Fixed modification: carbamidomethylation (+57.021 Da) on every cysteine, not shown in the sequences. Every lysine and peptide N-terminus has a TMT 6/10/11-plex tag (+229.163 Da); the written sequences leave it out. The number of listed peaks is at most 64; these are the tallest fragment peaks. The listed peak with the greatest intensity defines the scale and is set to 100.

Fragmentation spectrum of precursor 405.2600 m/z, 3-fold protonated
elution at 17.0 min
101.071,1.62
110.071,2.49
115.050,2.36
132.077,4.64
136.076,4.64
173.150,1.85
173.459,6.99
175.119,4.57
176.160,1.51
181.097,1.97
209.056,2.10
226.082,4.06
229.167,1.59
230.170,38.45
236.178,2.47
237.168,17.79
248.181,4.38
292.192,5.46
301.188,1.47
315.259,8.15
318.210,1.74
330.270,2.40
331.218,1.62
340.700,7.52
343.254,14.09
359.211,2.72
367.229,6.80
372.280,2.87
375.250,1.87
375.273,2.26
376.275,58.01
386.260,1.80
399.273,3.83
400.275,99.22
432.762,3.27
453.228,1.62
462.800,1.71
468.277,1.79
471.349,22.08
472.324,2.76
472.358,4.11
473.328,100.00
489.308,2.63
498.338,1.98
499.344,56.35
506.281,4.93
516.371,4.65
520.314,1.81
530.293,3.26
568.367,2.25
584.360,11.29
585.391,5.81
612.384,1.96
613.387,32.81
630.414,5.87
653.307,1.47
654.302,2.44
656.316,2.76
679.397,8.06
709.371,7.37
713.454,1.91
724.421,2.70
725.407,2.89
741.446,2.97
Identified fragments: {"y1": 376.28, "y2": 473.33, "y2++": 237.17, "b1": 343.25, "b2": 400.28, "b3": 499.34, "b4": 613.39, "b5": 741.45, "y3-NH3": 584.36, "b5-NH3": 724.42, "a1": 315.26, "a2": 372.28, "a3": 471.35, "a4": 585.39, "a5": 713.45, "imm. Q": 101.07, "tag ion": 230.17}
Potential peptides:
#1 IGVNQPK (prob. 99%)
Mods: only the fixed ones | Elemental formula: C49[13C]8H98N12[15N]2O14 | Theoretical neutral mass: 1212.7596 Da | Error: -1.2 ppm | Share of listed intensity explained: 75% | Cleavages seen: 6 of 6 | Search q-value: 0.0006 | Protein: T-complex protein 1 subunit beta (CCT2, P78371) | Species: Homo sapiens | Stretches of unproven order: none

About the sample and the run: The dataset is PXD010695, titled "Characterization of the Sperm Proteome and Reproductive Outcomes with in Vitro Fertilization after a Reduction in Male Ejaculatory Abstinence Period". The sample was prepared from Homo sapiens. Recorded for this sample: material: sperm from semen; clinical group: normal. Proteins were subjected to digestion with trypsin. The mass spectrometer used was Orbitrap Fusion, with HCD as the fragmentation method.